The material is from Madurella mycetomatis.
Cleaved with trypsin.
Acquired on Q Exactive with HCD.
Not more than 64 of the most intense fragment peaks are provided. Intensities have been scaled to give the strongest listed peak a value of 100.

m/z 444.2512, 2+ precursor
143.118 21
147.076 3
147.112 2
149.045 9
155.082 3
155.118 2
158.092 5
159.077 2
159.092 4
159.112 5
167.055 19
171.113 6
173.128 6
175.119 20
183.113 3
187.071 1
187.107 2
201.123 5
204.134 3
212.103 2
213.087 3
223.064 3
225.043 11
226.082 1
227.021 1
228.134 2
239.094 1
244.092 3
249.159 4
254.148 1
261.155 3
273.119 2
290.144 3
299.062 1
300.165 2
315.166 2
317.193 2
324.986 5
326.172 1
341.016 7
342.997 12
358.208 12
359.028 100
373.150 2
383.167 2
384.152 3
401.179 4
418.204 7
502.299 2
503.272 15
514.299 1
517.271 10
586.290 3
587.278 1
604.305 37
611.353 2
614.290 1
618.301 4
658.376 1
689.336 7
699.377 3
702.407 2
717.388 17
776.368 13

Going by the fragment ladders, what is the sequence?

The uncharged mass of the precursor at m/z 444.2512 (2+) is 886.488 Da.

y ions: C-terminus first, starting mass water plus a proton (19.018):
y1 175.119: +156.101 = R
y2 290.144: +115.025 = D
y3 418.204: +128.060 = Q
y4 517.271: +99.067 = V
y5 604.305: +87.034 = S
y6 717.388: +113.083 = L/I
From the last y ion up to MH+: 170.11 = a gap that fits A + V, or G + L/I (order open)

So far the sequence reads [gap 170.11]LSVQDR, with masses in place of the unread parts. L = Leu or Ile.

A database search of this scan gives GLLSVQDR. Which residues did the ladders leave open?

The gap of 170.11 is GL, calculated 170.106.
Whole peptide: calculated 886.487 Da, measured 886.488.

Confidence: 99%
Interpreted peaks:
a2 143.118
y1-NH3 158.092
b2 171.113
y1 175.119
y2-NH3 273.119
y2 290.144
SVQ internal 315.166
y3-NH3 401.179
y3 418.204
y4 517.271
y5-H2O 586.290
y5-NH3 587.278
y5 604.305
y6-H2O 699.377
y6 717.388